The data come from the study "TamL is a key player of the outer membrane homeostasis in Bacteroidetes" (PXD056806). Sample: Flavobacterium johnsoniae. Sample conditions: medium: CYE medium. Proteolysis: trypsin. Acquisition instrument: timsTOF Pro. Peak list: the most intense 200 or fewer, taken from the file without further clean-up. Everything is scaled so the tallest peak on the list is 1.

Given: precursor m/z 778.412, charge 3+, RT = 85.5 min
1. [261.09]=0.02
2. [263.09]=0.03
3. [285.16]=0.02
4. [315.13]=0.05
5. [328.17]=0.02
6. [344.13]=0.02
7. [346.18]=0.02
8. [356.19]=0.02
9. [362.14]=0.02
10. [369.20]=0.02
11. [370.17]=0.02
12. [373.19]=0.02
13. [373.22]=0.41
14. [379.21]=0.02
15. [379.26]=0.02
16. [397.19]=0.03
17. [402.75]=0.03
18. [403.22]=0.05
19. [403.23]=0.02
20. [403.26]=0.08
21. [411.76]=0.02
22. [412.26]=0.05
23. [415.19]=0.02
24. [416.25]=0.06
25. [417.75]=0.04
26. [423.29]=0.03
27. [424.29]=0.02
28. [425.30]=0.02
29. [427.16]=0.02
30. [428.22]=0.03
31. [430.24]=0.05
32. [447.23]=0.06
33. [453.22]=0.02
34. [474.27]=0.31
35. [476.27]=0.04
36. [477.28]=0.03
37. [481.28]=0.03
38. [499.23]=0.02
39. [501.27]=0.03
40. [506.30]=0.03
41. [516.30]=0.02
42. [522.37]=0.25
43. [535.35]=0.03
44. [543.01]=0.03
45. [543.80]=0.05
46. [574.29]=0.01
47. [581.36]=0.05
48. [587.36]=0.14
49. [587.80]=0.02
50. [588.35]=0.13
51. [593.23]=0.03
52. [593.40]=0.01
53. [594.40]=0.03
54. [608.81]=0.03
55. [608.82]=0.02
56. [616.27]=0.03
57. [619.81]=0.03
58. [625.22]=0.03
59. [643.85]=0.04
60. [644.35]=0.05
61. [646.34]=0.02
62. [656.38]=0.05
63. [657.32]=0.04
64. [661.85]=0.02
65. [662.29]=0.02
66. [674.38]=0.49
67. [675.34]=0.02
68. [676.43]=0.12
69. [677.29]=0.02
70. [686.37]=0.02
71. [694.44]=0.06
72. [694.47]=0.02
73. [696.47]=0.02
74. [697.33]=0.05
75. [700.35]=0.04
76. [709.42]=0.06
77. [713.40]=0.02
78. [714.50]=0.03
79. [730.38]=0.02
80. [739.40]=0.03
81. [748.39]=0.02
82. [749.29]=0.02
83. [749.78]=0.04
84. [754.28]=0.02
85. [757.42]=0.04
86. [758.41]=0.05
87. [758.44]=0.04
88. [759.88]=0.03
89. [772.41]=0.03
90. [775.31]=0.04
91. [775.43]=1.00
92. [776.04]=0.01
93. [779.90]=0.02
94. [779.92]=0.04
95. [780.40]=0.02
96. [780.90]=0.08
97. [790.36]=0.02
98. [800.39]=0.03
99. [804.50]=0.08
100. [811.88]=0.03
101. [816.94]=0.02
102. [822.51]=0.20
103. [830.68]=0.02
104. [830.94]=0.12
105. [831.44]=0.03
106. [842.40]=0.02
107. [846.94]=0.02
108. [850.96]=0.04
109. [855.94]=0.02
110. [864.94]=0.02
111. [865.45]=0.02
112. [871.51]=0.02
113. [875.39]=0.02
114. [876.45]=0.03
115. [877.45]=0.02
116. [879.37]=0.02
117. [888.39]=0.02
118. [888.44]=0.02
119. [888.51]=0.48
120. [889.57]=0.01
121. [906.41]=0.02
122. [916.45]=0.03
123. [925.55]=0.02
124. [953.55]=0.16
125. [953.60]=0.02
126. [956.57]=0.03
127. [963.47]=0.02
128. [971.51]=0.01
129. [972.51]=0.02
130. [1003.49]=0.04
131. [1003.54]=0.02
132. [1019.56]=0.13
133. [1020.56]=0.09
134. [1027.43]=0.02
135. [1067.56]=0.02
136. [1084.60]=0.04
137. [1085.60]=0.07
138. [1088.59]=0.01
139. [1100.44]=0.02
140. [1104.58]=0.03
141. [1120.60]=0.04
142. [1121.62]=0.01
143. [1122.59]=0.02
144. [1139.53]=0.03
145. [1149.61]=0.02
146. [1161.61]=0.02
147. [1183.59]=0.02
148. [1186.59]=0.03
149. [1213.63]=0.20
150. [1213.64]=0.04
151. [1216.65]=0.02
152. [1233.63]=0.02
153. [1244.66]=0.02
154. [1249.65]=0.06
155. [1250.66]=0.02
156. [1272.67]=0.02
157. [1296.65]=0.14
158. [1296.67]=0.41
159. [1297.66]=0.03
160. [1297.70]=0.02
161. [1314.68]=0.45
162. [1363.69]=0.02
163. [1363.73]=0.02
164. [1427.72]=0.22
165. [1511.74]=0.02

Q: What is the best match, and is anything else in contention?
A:
#1 IPVIVATQMMETMITSLTPTR | very high

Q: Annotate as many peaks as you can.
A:
- 373.22: y3
- 474.27: y4
- 587.36: y5
- 674.38: y6
- 775.43: y7
- 888.51: y8
- 1019.56: y9
- 1120.60: y10
- 1249.65: y11
- 1511.74: y13
- 522.37: b5
- 593.40: b6
- 694.44: b7
- 822.51: b8
- 953.55: b9
- 1084.60: b10
- 1213.63: b11
- 1314.68: b12
- 656.38: y6-H2O
- 757.42: y7-H2O
- 758.41: y7-NH3
- 501.27: y9-H2O 2+
- 811.88: y14-NH3 2+
- 1003.49: y18-H2O 2+
- 676.43: b7-H2O
- 804.50: b8-H2O
- 1067.56: b10-NH3
- 1296.67: b12-H2O
- 1427.72: b13-H2O
- 772.41: parent-H2O 3+
- 261.09: int(ME)
- 263.09: int(MM)
- 344.13: int(MET-H2O)
- 346.18: int(TMI)
- 362.14: int(MET)
- 403.22: int(TSLT)
- 447.23: int(TMIT)
- 581.36: int(PVIVAT)
- 1020.56: y9 isotope
- 1121.62: y10 isotope

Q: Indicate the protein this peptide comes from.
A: Pyruvate kinase (BKM63_06705, A0A1J7BV36), residues 274 to 294; number of other genes with the same peptide: 1.